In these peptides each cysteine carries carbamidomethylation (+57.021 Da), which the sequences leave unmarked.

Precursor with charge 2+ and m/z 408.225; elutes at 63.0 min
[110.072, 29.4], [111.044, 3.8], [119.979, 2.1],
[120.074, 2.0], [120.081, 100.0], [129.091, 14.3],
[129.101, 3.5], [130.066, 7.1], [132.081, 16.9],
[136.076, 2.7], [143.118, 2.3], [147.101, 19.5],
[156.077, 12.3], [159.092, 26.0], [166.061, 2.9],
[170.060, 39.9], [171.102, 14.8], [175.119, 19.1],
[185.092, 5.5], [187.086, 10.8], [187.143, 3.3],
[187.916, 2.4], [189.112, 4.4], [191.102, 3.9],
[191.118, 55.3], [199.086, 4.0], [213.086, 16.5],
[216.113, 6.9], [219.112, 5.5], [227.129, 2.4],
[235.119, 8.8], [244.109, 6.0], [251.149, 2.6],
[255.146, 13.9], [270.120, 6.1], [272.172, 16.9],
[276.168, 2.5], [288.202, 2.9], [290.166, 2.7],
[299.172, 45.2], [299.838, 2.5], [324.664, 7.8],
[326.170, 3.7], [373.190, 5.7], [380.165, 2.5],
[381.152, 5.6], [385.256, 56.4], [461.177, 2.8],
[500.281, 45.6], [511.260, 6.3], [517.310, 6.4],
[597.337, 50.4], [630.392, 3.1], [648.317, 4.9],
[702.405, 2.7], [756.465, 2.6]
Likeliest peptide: AFPDLPR (98%)
Mods: none; Chemical formula: C38H58N10O10; Calculated mass: 814.4337 Da; Bonds covered: 5 of 6; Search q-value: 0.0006; Protein: Uncharacterized protein (CHLRE_05g243801v5, A0A2K3DSB2); Species: Chlamydomonas reinhardtii; Precursor neutral mass: 814.435 Da
Annotation:
* 120.081 = imm. F
* 175.119 = y1
* 185.092 = internal PD-28
* 191.118 = a2
* 213.086 = internal PD
* 219.112 = b2
* 255.146 = y2-17
* 272.172 = y2
* 290.166 = y5-18^2
* 299.172 = y5^2
* 326.170 = internal PDL
* 385.256 = y3
* 500.281 = y4
* 597.337 = y5

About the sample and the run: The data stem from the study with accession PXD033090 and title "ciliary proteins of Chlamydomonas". Sample species: Chlamydomonas reinhardtii. Recorded for this sample: strain: 21gr (CC-1690, mt+); genotype: wild type; material: cilia. The protein sample was treated with trypsin for digestion. Acquisition details: instrument Q Exactive HF, fragmentation HCD.